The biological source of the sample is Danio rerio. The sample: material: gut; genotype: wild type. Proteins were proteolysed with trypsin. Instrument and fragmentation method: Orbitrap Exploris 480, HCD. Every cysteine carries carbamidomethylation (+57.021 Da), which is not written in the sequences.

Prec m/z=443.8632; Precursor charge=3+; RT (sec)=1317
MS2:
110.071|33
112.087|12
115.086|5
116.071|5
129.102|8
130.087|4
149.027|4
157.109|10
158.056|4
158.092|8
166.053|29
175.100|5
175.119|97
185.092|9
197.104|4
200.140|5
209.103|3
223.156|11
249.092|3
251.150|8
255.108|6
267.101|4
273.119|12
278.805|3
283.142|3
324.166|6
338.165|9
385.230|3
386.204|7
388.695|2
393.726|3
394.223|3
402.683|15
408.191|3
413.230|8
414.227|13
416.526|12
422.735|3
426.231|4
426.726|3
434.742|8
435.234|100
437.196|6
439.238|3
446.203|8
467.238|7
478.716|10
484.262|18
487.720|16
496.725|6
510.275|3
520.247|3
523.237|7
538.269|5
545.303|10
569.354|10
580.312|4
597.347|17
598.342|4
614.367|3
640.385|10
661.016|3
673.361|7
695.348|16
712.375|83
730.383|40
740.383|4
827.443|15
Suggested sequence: HIEGTHESTATM(+15.99) - 99%
Modifications: oxidation on M12
Mass error: +0.8 ppm
Backbone bonds with an ion: 8 of 11
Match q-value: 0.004
From protein: Apolipoprotein Bb, tandem duplicate 1 isoform X1 (apobb.1, A0A8M2B7H0)
Protein positions: 3062-3073
Organism: Danio rerio
Observed mass: 1328.568 Da
Residues whose order the peaks leave open: H1-I2, E3-T5
Peak labels: 166.053 y1, 267.101 y2, 251.150 b2, 538.269 b5, 338.165 b6++, 402.683 b7++, 446.203 b8++, 496.725 b9++, 249.092 y2-H2O, 520.247 b5-H2O, 437.196 b8-H2O++, 487.720 b9-H2O++, 523.237 b10-H2O++, 223.156 a2, 110.071 immonium H